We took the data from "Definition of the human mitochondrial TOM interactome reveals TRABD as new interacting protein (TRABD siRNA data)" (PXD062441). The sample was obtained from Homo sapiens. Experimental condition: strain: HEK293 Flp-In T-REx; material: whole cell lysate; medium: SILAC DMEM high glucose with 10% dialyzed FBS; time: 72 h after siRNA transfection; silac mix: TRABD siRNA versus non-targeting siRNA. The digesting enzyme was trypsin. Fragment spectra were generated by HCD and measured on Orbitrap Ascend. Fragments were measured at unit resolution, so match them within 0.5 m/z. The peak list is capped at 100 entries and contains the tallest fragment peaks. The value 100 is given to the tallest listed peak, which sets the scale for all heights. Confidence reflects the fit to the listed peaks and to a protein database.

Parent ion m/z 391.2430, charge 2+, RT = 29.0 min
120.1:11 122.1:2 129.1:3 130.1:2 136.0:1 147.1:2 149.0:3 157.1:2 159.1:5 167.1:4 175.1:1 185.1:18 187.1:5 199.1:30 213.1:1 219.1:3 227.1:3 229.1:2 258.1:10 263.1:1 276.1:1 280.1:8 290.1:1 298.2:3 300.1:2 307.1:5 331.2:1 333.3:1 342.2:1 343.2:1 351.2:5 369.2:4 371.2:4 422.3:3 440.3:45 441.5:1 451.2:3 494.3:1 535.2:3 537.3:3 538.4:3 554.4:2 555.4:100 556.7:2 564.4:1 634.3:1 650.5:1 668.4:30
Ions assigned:
y1 +R(+10.01) 185.1
y2 +L 298.2
y3 +A 369.2
y4 +A 440.3
y5 +D 555.4
y6 +I 668.4
b2 +II 227.1
y1-H2O 167.1
y2-H2O 280.1
y3-H2O 351.2
y4-H2O 422.3
y5-H2O 537.3
a2 199.1
y4 13C 441.5
First choice: IIDAALR(+10.01) [very strong, 99%]
Modified residues: a heavy SILAC label on R7 | Precursor error: -2.4 ppm | Matched intensity: 74% | Bonds covered: 6 of 6 | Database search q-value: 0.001 | Protein: Cytochrome c oxidase subunit 5A, mitochondrial (COX5A, P20674) | Residues: 88-94 | Organism: Homo sapiens | Order taken from the database: none